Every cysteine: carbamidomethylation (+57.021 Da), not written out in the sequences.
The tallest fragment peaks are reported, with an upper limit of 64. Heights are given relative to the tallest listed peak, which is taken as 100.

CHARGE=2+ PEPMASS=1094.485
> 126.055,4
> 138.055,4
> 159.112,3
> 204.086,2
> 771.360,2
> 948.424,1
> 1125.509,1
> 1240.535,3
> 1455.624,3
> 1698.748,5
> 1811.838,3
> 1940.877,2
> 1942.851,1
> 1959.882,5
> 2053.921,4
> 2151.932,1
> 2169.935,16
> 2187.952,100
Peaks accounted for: 771.360 [b7+] | 948.424 [y8+] | 1125.509 [b10+] | 1240.535 [b11+] | 1455.624 [b13+] | 1698.748 [b15+] | 1811.838 [b16+] | 1940.877 [b17+] | 1942.851 [y17-NH3+] | 1959.882 [y17+] | 2187.952 [precursor+]
Best hit: [Acetyl]-ADSGLREPQEDSQKDLEND
ID confidence: probable, 90%
Runners-up: none close
Calculated monoisotopic mass: 2186.9564 Da | Matched intensity: 79% | Bonds covered: 8 of 18 | Protein match: Torsin-1A-interacting protein 2 (TOR1AIP2, Q8NFQ8) | Measured neutral mass: 2186.955 Da | Order not shown by the fragments: A1-D2, S3-E7, P8-E10, S12-Q13, K14-D15, N18-D19

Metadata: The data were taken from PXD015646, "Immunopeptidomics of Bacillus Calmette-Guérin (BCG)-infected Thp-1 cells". Recorded for this sample: organism: Homo sapiens infected with Mycobacterium bovis BCG; strain: THP-1; material: macrophage-like cells (PMA-differentiated); treatment: infection with BCG-GFP; extract: HLA class I-bound peptides (W6/32 immunoprecipitation); fraction: pooled even HPLC fractions. Note that the peptides were measured with no protease digestion. Source instrument: Orbitrap Fusion Lumos.